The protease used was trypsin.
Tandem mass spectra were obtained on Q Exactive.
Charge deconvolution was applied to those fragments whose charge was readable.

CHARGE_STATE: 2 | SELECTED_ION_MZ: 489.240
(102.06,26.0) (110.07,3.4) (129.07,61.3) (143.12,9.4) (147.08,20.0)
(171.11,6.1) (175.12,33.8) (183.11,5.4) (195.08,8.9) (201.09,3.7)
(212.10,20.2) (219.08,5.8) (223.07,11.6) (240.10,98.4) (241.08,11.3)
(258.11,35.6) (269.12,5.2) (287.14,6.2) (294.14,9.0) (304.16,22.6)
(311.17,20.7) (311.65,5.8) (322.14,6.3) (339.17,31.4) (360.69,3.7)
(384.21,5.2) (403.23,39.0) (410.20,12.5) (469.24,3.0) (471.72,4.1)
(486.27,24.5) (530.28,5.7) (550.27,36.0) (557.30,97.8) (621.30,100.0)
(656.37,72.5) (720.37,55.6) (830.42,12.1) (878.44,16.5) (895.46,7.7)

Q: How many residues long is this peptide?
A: Length: 8 residues.

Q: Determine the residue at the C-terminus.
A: R = arginine.

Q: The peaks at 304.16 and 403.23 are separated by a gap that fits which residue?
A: The peaks are 99.07 apart, matching valine (V) with residue mass 99.07.

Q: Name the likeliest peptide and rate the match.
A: EQVAM(ox)VER
Assignment confidence: 99%

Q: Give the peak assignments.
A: y1 +R at 175.12, y2 +E at 304.16, y3 +V at 403.23, y4 +M(ox) at 550.27, y5 +A at 621.30, y6 +V at 720.37, y6 2+ at 360.69, b2 +EQ at 258.11, y2-NH3 at 287.14, y4-CH4SO at 486.27, y5-CH4SO at 557.30, y6-CH4SO at 656.37, y7-H2O at 830.42, b2-H2O at 240.10, b2-NH3 at 241.08, b3-H2O at 339.17, b4-H2O at 410.20, a1 at 102.06, internal VA-CO at 143.12, internal VA at 171.11, internal AM(ox) at 219.08

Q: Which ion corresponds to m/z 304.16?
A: The ion y2 gives the peak at m/z 304.16; it corresponds to the last 2 residues (ER), charge 1+.

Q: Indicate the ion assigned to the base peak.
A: For m/z 621.30, the assignment is y5: the last 5 residues (AMVER), charge 1+.

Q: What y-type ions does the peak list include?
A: y1, y2, y3, y4, y5 and y6.

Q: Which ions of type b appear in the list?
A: b2.